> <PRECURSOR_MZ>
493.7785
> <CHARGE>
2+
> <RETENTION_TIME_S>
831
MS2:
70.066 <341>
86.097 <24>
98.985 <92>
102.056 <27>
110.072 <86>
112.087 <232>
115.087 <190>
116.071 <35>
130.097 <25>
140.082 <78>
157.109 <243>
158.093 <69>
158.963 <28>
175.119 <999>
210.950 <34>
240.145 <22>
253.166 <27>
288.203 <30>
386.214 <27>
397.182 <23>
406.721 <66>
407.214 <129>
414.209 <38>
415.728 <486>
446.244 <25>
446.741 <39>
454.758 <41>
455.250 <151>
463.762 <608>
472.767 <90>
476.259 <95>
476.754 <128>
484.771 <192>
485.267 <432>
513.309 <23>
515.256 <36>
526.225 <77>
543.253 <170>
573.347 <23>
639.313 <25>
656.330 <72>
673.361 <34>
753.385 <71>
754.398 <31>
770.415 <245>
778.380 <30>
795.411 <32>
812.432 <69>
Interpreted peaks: y1+ +R at 175.119, y4+ +ELR at 573.347, y6++ +QE at 415.728, b3+ +RQE at 414.209, b4+ +E at 543.253, b5+ +L at 656.330, b6+ +R at 812.432, b6++ at 406.721, y1-H2O+ at 157.109, y1-NH3+ at 158.093, y6-NH3++ at 407.214, b3-NH3+ at 397.182, b4-NH3+ at 526.225, b5-NH3+ at 639.313, b6-NH3+ at 795.411, a3+ at 386.214, a4+ at 515.256, precursor-H2O++ at 484.771, precursor-NH3++ at 485.267, imm(L/I) at 86.097, imm(E) at 102.056, imm(R-NH3) at 112.087
Ranked matches: {"RQEELRR": "65%", "other": "35%"}

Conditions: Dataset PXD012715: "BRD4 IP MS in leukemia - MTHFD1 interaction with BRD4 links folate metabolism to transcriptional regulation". Sample organism: Homo sapiens. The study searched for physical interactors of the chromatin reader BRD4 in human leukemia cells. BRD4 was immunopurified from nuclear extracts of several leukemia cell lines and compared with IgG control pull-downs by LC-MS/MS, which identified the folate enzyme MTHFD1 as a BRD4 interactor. Peptides were generated by digestion with trypsin. Peptides were fragmented with HCD and the spectra were recorded on Q Exactive.